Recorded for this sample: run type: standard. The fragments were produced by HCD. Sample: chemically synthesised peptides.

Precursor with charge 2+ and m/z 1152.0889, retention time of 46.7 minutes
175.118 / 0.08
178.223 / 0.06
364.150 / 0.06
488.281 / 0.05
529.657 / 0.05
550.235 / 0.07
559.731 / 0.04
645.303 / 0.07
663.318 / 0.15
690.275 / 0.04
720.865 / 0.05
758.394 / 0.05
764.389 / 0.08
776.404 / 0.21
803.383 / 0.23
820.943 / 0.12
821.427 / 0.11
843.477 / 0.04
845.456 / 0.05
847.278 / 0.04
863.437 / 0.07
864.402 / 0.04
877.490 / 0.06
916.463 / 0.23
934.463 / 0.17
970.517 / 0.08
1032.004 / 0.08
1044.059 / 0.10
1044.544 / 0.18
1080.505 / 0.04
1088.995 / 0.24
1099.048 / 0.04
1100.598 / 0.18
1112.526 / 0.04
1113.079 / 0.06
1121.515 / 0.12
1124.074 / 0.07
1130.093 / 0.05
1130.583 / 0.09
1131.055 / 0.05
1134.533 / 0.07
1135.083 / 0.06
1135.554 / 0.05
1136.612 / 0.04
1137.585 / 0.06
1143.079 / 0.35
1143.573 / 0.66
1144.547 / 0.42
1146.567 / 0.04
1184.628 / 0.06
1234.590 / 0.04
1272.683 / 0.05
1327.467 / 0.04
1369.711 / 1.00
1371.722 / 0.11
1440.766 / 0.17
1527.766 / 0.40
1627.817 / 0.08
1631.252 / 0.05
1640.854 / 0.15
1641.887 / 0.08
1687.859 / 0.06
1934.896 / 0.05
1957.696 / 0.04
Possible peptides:
1. SEFWLISAPGDKENLQALER 99%
Chemical formula: C103H159N27O33; Precursor mass error: +1.7 ppm; Bonds covered: 12 of 19; Precursor neutral mass: 2302.163 Da
Peak assignments: 1369.711: y12, 1143.573: precursor-NH3++, 1527.766: y14, 1143.079: precursor-H2O++, 916.463: b8-H2O, 776.404: b6, 1100.598: y9, 934.463: b8, 1440.766: y13, 663.318: b5, 1640.854: y15, 820.943: y15++, 1044.059: y18++, 764.389: y14++, 175.118: y1, 970.517: y17++, 863.437: b7, 550.235: b4, 645.303: b5-H2O, 877.490: y16++, 364.150: b3, 1687.859: b15, 488.281: y4, 758.394: b6-H2O, 720.865: y13++, 843.477: y7